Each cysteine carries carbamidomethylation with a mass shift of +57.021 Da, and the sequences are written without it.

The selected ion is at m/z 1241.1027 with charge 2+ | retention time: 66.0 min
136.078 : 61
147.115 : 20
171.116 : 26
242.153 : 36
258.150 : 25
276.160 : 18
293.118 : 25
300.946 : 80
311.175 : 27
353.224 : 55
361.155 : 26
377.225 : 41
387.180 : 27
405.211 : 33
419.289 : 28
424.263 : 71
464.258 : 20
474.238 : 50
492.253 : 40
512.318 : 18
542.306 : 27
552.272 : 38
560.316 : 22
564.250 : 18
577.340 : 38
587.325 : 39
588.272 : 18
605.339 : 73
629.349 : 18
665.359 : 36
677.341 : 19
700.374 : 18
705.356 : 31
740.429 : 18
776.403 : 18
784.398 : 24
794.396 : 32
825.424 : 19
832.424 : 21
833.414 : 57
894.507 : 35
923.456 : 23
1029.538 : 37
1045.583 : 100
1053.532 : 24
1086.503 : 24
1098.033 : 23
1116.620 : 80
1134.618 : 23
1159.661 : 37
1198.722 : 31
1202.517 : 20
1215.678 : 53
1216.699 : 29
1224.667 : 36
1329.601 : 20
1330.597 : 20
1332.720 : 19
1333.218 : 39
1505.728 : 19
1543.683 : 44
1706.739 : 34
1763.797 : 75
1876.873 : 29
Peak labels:
- y1 +K, 147.12
- y2 +E, 276.16
- y4 +FE, 552.27
- y5 +L, 665.36
- y6 +E, 794.40
- y7 +E, 923.46
- y8 +Y, 1086.50
- y10 +QD, 1329.60
- y12 +DV, 1543.68
- y13 +Y, 1706.74
- y14 +G, 1763.80
- y15 +L, 1876.87
- b2 +IG, 171.12
- b3 +A, 242.15
- b4 +Y, 405.21
- b5 +S, 492.25
- b6 +L, 605.34
- b10, 1053.53
- y2-18, 258.15
- y6-18, 776.40
- b5-18, 474.24
- b6-18, 587.33
- b11-18, 1134.62
- a4, 377.23
- a5, 464.26
- a6, 577.34
- imm(Y), 136.08
- y10 M+1, 1330.60
Ranked matches: {"IGAYSLLGYDVQDYEELFEEK": 0.99}
Elemental formula: C114H165N23O39 | Theoretical neutral mass: 2480.1635 Da | Precursor error: +11.0 ppm | Intensity explained: 44% | Cleavages seen: 17 of 20 | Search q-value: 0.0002 | Order taken from the database: I1-G2, Q12-D13, F18-E19

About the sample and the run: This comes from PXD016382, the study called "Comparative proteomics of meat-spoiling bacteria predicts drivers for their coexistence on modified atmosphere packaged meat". Recorded for this sample: material: bacterial cells; medium: meat simulation medium; time: exponential growth phase. The proteins were cleaved with trypsin. MS/MS on Q Exactive HF-X, fragmentation by HCD.